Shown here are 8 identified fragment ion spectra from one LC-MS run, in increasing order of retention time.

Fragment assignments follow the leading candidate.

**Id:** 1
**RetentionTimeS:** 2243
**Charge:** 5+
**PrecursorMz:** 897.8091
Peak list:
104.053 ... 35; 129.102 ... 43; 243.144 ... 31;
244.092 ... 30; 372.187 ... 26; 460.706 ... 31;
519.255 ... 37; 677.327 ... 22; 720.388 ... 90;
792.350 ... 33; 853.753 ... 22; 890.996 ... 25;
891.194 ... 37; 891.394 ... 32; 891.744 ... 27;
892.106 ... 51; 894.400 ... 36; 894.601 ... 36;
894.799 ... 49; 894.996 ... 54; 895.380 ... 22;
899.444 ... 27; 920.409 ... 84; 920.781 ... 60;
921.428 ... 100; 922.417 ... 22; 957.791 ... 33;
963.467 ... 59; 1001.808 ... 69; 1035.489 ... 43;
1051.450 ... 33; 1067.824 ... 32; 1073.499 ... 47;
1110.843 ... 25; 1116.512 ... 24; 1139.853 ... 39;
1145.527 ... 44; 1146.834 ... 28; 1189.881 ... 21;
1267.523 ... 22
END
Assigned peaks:
- Imm-M, 104.05
- y1-H2O+, 129.10
- b2+, 243.14
- int(DQ), 244.09
- b3+, 372.19
- b8++, 460.71
- b4+, 519.26
- b6+, 677.33
- y7+, 720.39
- b7+, 792.35
- prec-NH3^5, 894.40
- prec-NH3^5 isotope, 894.60
- prec-NH3^5 2nd isotope, 894.80
- prec-NH3^5 3rd isotope, 895.00
- b8+, 920.41
- y25+++, 920.78
- y9+, 963.47
- y27+++, 1001.81
- y28+++, 1035.49
- b9+, 1051.45
- y29+++, 1073.50
- y30+++, 1116.51
- y31+++, 1145.53
- b11+, 1267.52
Peptide call: NKEFSADQMSENTDQSDAAELNHKEEHSLHVQDPSSSSKK (prob. 0.90)
Error: +0.7 ppm
Bond coverage: 14 of 39
Protein's organism: Homo sapiens
Order not fixed by the main ion series: N1-K2, S5-A6, D14-Q15, S16-V31, Q32-D33, P34-K40

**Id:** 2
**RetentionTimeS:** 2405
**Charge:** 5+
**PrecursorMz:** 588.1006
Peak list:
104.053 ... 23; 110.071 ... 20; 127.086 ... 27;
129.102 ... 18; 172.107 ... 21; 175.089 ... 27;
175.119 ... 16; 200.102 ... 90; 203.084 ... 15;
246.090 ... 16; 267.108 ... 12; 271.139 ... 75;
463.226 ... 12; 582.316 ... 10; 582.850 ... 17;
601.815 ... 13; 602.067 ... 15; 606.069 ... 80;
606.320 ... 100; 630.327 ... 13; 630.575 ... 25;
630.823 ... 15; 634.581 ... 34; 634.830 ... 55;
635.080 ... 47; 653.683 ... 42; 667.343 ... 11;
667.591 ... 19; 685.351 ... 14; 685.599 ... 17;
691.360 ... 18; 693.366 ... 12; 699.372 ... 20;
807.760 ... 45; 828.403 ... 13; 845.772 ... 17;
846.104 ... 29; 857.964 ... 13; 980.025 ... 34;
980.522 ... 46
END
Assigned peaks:
- Imm-M, 104.05
- Imm-H, 110.07
- a2+, 172.11
- y1+, 175.12
- b2+, 200.10
- b3+, 271.14
- int(PVEH), 463.23
- y10++, 582.85
- y18+++, 653.68
- y19+++, 699.37
- y22+++, 807.76
- y23+++, 845.77
- y23+++ isotope, 846.10
- y16++, 857.96
- y18++, 980.03
- y18++ isotope, 980.52
Peptide call: [Carbamyl]-GVAMNPVEHPFGGGNHQHIGKPSTIRR (prob. 0.90)
Error: -2.4 ppm
Bond coverage: 9 of 26
Protein's organism: Homo sapiens
Order not fixed by the main ion series: G1-V2, P6-E8, P10-F11, G12-Q17, H18-R26

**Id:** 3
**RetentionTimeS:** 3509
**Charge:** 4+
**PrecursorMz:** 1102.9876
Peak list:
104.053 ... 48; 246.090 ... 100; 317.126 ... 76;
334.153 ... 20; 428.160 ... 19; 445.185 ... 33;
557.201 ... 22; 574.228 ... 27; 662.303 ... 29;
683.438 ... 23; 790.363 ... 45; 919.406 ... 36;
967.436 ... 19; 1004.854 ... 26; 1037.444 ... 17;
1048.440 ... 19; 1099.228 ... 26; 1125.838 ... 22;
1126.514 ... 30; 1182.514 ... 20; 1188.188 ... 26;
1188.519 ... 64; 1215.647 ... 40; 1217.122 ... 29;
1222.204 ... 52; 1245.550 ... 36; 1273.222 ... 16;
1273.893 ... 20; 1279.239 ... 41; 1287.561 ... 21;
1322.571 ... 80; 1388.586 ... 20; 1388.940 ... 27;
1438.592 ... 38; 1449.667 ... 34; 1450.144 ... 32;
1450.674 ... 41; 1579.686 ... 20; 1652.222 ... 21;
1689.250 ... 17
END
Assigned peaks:
- Imm-M, 104.05
- b2+, 246.09
- b3+, 317.13
- b4-NH3+, 428.16
- b4+, 445.19
- b5-NH3+, 557.20
- b5+, 574.23
- y6+, 662.30
- y8+, 790.36
- y9+, 919.41
- y10+, 1048.44
- y32+++, 1188.19
- y32+++ isotope, 1188.52
- y34+++, 1245.55
- y35+++, 1279.24
- y38+++, 1388.59
- y14+, 1438.59
- y26++, 1449.67
- y29++, 1652.22
Peptide call: MNAQETATGMAFEEPIDEKKFEKTEDGGEFEEGASENNAK (prob. 0.90)
Error: -1.3 ppm
Bond coverage: 13 of 39
Protein's organism: Homo sapiens
Order not fixed by the main ion series: M1-N2, A7-T8, G9-A11, F12-E14, P15-D26, G27-F30, G33-A34, S35-K40

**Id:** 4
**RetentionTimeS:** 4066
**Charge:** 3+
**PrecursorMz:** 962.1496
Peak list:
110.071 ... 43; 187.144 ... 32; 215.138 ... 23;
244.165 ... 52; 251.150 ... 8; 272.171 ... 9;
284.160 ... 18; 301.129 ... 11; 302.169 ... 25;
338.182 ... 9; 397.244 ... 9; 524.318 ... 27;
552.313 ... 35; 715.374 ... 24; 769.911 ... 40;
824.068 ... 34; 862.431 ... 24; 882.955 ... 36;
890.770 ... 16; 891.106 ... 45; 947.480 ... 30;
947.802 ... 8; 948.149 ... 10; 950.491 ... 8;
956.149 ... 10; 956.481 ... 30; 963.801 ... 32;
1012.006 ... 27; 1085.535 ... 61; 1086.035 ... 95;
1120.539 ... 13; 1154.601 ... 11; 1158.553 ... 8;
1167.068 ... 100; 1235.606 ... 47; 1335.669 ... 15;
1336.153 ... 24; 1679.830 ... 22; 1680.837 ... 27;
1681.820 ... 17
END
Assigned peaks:
- Imm-H, 110.07
- a2+, 187.14
- b2+, 215.14
- int(LH), 251.15
- y2+, 272.17
- b3-H2O+, 284.16
- int(HY), 301.13
- b3+, 302.17
- int(SLH), 338.18
- b4-H2O+, 397.24
- a5+, 524.32
- b5+, 552.31
- b6+, 715.37
- y13++, 769.91
- b7+, 862.43
- y15++, 882.96
- y22+++, 890.77
- y22+++ isotope, 891.11
- y16++, 947.48
- prec-H2O+++, 956.15
- prec-NH3+++, 956.48
- y17++, 1012.01
- y18++, 1085.54
- y18++ isotope, 1086.04
- b9+, 1120.54
- y10+, 1154.60
- y19-NH3++, 1158.55
- y19++, 1167.07
- y20++, 1235.61
- y22++, 1335.67
Peptide call: TLSLHYFEEPELRDGFVQNVHTPR (prob. 0.90)
Error: -1.2 ppm
Bond coverage: 11 of 23
Protein's organism: Homo sapiens
Order not fixed by the main ion series: T1-L2, P10-E11, L12-D14, G15-T22, P23-R24

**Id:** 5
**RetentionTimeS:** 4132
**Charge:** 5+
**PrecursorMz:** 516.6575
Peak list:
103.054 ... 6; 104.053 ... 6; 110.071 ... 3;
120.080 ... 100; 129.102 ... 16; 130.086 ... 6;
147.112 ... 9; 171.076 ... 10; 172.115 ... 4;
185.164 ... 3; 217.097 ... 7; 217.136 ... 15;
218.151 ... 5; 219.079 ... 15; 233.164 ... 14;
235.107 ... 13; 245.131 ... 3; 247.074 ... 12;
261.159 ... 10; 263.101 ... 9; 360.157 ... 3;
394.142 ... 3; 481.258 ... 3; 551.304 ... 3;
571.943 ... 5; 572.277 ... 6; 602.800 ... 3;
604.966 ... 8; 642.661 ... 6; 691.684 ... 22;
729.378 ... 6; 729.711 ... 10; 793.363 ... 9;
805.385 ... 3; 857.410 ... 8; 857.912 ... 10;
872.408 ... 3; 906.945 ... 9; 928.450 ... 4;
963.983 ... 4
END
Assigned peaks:
- Imm-M, 104.05
- Imm-H, 110.07
- Imm-F, 120.08
- y1-H2O+, 129.10
- y1-NH3+, 130.09
- y1+, 147.11
- int(MI-CO), 217.14
- y2+, 218.15
- int(DM-CO), 219.08
- int(IF-CO), 233.16
- a2+, 235.11
- int(MI), 245.13
- int(DM), 247.07
- int(IF), 261.16
- b2+, 263.10
- int(DMI), 360.16
- b3+, 394.14
- y8++, 481.26
- y14+++, 571.94
- y14+++ isotope, 572.28
- y10++, 602.80
- y15+++, 604.97
- y16+++, 642.66
- y17+++, 691.68
- y18+++, 729.38
- y18+++ isotope, 729.71
- y13++, 793.36
- y14++, 857.41
- y14++ isotope, 857.91
- y15++, 906.95
Peptide call: FDMIFIVKDEHNEERDVMLAK (prob. 0.99)
Error: -1.9 ppm
Bond coverage: 11 of 20
Protein's organism: Homo sapiens
Order not fixed by the main ion series: F1-D2, D9-H11, N12-E13, E14-L19

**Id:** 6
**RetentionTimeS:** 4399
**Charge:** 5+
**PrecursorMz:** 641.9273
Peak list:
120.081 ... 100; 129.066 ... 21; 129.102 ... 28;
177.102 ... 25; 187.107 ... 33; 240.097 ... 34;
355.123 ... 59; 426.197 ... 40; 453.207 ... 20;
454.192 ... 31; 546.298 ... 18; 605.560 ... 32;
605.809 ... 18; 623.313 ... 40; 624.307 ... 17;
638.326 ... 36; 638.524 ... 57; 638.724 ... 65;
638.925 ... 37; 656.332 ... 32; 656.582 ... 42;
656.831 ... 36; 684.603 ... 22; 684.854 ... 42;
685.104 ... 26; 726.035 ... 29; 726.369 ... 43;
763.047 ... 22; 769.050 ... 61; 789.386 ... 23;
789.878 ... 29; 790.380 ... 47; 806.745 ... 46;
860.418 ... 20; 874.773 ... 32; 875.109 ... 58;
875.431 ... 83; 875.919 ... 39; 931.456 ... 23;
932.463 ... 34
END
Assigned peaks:
- Imm-F, 120.08
- y1-H2O+, 129.10
- b2-NH3+, 240.10
- b3-NH3+, 355.12
- b4-H2O+, 453.21
- b4-NH3+, 454.19
- y4+, 546.30
- b6-H2O+, 623.31
- prec-H2O^5, 638.33
- prec-NH3^5, 638.52
- prec-NH3^5 isotope, 638.72
- prec-NH3^5 2nd isotope, 638.93
- y19+++, 726.04
- y19+++ isotope, 726.37
- y20+++, 769.05
- y6+, 789.39
- y21+++, 806.75
- y7+, 860.42
- y23+++, 874.77
- y23+++ isotope, 875.11
- y8+, 931.46
Peptide call: QQDVLGFLEANKIGFEEKDIAANEENRK (prob. 0.90)
Error: -1.6 ppm
Bond coverage: 8 of 27
Protein's organism: Homo sapiens
Order not fixed by the main ion series: Q1-L5, G6-F7, A10-I20, N23-E24, E25-K28

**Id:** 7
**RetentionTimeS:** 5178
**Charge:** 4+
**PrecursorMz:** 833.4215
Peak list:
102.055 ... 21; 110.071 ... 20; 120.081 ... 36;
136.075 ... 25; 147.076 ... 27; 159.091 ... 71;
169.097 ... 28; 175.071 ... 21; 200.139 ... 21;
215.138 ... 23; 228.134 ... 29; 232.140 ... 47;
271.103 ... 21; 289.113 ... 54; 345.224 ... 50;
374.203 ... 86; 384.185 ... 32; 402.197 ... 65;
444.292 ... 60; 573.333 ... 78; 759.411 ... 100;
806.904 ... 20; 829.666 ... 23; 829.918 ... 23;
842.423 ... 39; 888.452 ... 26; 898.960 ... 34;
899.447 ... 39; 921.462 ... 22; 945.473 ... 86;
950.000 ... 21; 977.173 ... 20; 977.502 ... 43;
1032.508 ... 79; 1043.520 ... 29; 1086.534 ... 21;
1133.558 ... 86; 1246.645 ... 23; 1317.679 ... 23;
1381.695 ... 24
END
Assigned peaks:
- Imm-E, 102.06
- Imm-F, 120.08
- a2+, 147.08
- Imm-W, 159.09
- int(PA), 169.10
- b2+, 175.07
- int(IT), 215.14
- int(GGL), 228.13
- y2+, 232.14
- b4-H2O+, 271.10
- b4+, 289.11
- y3+, 345.22
- a5+, 374.20
- b5-H2O+, 384.19
- b5+, 402.20
- y4+, 444.29
- y5+, 573.33
- y6+, 759.41
- y7+, 888.45
- y8+, 945.47
- y9+, 1032.51
- y10+, 1133.56
- y11+, 1246.65
- y12+, 1317.68
Peptide call: SSGGLPAPSDFKC[Carbamidomethyl]PIKEEIAITSGEWEVLGR (prob. 0.90)
Error: -1.0 ppm
Bond coverage: 14 of 30
Protein's organism: Homo sapiens
Order not fixed by the main ion series: P6-I19, G30-R31

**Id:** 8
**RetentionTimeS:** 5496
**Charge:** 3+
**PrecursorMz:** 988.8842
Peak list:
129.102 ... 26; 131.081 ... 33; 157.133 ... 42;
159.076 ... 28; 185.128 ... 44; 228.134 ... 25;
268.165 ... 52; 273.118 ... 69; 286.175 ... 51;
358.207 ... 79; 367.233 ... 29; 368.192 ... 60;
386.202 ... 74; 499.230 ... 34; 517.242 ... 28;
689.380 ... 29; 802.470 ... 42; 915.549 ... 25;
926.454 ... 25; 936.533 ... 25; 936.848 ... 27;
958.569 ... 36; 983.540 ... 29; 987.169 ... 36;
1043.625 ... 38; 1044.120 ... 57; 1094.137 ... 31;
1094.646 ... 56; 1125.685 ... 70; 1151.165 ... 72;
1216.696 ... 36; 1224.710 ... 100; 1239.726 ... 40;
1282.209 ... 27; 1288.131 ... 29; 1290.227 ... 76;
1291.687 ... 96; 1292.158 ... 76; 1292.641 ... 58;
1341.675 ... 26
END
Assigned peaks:
- y1-H2O+, 129.10
- a2+, 131.08
- b2+, 159.08
- int(IN), 228.13
- b4+, 273.12
- a5+, 358.21
- b5-H2O+, 368.19
- b5+, 386.20
- b6-H2O+, 499.23
- b6+, 517.24
- y6+, 689.38
- y7+, 802.47
- y8+, 915.55
- y17++, 958.57
- y19++, 1043.63
- y19++ isotope, 1044.12
- y20++, 1094.14
- y20++ isotope, 1094.65
- y10+, 1125.69
- y21++, 1151.17
- y22++, 1224.71
- y11+, 1239.73
- y23++, 1290.23
Peptide call: SAGGLMFNTGIGQHILKNPLIINSIIDK (prob. 0.90)
Error: +1.4 ppm
Bond coverage: 13 of 27
Protein's organism: Homo sapiens
Order not fixed by the main ion series: S1-A2, G10-I11, G12-K17, P19-L20, N23-K28

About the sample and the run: Source organism: Homo sapiens. Cleaved with trypsin. The data were collected using HCD fragmentation.